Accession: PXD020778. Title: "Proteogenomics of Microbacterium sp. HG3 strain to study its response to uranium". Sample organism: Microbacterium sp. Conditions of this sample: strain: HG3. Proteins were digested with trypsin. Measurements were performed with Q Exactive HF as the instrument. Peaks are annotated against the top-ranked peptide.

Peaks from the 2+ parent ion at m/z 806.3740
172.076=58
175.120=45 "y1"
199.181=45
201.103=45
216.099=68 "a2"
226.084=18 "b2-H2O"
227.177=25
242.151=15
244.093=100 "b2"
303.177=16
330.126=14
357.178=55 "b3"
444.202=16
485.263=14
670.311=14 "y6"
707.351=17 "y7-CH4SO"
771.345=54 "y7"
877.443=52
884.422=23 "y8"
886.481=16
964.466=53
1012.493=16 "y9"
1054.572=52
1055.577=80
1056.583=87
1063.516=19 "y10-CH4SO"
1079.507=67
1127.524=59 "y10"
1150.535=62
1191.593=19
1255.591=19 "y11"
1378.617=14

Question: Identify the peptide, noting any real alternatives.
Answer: NELQDQLTYAM(ox)GGR
Match confidence: 99%
Other contenders: none